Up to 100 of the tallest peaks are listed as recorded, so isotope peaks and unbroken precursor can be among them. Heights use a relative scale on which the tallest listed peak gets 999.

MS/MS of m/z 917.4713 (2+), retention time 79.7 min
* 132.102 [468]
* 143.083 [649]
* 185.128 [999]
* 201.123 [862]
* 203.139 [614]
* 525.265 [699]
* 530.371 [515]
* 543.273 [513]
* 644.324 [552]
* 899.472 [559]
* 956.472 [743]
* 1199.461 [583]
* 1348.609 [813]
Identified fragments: y1 +L 132.102, y2 +A 203.139, b6 543.273, b7 +T 644.324, b14 1348.609, y2-H2O 185.128, b6-H2O 525.265, b10-H2O 956.472, a2 201.123, int(AA) 143.083
Peptide call: DLGGSLTTTQMGDAVLAAL [fairly high]
PTMs: none; Formula: C77H132N20O29S; Monoisotopic mass: 1832.9190 Da; Backbone bonds with an ion: 5 of 18; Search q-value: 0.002; Source protein: 3-isopropylmalate dehydrogenase (leuB, Q9ABN3); Order not shown by the fragments: D1-L6, T8-A14, V15-A17

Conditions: Sample species: Caulobacter vibrioides. The sample: strain: NA1000 derivative; material: cells; extract: anti-FLAG co-immunoprecipitation after formaldehyde crosslinking. The proteins were cleaved with trypsin. The instrument was Q Exactive Plus, and the fragmentation method was HCD.